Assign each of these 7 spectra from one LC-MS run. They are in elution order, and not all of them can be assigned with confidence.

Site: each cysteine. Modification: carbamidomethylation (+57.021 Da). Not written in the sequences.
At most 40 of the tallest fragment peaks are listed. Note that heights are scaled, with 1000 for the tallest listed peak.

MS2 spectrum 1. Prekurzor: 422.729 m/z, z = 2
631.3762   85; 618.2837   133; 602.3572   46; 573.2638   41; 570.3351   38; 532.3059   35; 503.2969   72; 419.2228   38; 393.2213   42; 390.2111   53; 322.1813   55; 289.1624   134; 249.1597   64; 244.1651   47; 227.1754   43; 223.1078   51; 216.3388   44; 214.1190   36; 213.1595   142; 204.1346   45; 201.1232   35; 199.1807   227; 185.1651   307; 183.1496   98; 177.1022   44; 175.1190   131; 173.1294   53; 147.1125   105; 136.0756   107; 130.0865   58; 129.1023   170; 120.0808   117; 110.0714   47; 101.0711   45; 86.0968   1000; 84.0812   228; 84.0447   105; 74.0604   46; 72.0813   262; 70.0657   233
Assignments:
175.1190 y1
289.1624 y2
618.2837 y5
227.1754 b2
199.1807 a2
72.0813 immonium V
86.0968 immonium L/I
Shortlist:
1. LLDVDNR	long shot
2. LLEEANR	long shot
More than one peptide fits the precursor and some of the fragments.

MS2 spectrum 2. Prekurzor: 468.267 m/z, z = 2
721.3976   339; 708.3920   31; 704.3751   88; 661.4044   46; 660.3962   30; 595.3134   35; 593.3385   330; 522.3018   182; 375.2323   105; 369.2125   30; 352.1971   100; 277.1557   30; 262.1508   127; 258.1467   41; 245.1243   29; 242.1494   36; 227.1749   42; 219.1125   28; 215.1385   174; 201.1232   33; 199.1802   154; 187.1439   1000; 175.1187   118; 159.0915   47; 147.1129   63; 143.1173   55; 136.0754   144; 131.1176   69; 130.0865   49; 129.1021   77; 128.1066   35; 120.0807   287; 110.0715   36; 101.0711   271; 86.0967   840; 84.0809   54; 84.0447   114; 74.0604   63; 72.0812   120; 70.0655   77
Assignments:
175.1187 y1
262.1508 y2
375.2323 y3
522.3018 y4
593.3385 y5
721.3976 y6
215.1385 b2
245.1243 y2-NH3
704.3751 y6-NH3
352.1971 y6-H2O(2+)
74.0604 a1
187.1439 a2
201.1232 internal LS
219.1125 internal AF
242.1494 internal LQ
84.0447 immonium Q-NH3
86.0967 immonium L/I
101.0711 immonium Q
120.0807 immonium F
Shortlist:
1. TLQAFLSR	near certain
Explained intensity: 77%
Taxon: Homo sapiens
Order taken from the database: T1-L2

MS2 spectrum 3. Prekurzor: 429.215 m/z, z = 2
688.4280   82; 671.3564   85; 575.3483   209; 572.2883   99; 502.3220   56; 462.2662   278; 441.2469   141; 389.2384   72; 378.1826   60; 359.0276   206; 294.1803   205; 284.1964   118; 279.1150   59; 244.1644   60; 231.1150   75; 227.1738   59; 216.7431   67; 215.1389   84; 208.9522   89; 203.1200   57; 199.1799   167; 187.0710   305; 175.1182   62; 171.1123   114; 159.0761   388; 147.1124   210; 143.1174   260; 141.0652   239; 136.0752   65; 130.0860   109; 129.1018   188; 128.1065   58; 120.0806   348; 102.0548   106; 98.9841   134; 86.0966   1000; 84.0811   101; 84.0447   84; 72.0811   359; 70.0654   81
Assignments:
147.1124 y1
294.1803 y2
441.2469 y3
572.2883 y4
671.3564 y5
187.0710 b2
129.1018 y1-H2O
130.0860 y1-NH3
159.0761 a2
378.1826 internal VMF
72.0811 immonium V
84.0447 immonium E-H2O
84.0811 immonium K-NH3
102.0548 immonium E
120.0806 immonium F
Shortlist:
1. GEVMFFK	near certain
Explained intensity: 43%
Taxon: Homo sapiens
Order taken from the database: G1-E2

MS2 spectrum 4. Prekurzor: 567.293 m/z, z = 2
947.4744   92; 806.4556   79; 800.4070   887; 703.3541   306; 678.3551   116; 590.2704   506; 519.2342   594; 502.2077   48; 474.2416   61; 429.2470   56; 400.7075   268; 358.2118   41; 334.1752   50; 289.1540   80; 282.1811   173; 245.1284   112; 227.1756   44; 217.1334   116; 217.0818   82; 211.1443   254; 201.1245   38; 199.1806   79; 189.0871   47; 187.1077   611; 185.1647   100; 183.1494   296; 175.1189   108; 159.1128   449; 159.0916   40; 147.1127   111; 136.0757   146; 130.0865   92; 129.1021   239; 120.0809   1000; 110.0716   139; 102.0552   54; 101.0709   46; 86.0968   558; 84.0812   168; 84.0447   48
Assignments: nothing assigned
Shortlist: no confident match

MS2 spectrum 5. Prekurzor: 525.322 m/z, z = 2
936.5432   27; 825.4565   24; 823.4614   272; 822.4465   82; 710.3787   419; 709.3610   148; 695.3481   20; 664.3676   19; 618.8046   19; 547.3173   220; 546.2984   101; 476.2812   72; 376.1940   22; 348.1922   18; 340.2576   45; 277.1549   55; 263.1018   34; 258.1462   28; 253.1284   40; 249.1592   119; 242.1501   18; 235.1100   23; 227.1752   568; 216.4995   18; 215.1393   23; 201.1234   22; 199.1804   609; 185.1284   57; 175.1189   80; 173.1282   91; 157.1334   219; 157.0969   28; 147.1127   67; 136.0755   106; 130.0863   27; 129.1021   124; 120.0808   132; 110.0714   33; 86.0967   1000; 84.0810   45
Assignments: nothing assigned
Shortlist: unknown

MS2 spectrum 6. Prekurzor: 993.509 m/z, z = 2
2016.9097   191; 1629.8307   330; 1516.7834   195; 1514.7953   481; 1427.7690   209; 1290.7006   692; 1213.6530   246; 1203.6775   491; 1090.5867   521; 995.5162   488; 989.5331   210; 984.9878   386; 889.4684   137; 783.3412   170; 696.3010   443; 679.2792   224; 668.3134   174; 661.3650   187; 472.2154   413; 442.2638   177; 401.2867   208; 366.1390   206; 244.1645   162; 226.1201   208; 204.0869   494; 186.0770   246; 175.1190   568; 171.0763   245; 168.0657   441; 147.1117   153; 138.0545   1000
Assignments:
175.1190 y1
401.2867 y3
661.3650 y5
989.5331 y8
1090.5867 y9
1203.6775 y10
1290.7006 y11
1427.7690 y12
1514.7953 y13
1629.8307 y14
472.2154 b4
696.3010 b6
783.3412 b7
679.2792 b6-NH3
668.3134 a6
984.9878 precursor-NH3(2+)
Shortlist:
1. NNKDSHSLTTNIMEILR	near certain
Explained intensity: 55%
Taxon: Homo sapiens
Order taken from the database: N1-K3, T10-I12, M13-E14

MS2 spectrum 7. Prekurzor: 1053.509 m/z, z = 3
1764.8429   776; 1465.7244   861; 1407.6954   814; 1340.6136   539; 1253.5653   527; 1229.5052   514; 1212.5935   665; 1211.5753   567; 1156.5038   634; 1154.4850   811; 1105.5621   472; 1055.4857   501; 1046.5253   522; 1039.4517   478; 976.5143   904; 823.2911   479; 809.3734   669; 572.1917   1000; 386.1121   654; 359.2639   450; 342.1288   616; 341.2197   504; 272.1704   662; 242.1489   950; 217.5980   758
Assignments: nothing assigned
Shortlist: no confident match

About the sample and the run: The biological material was derived from Homo sapiens. Sample details: material: wound fluid; clinical group: fingertip amputation wound; treatment: silicone finger cap. Digestion of the proteins employed trypsin. What were the spectra measured on? Q Exactive HF.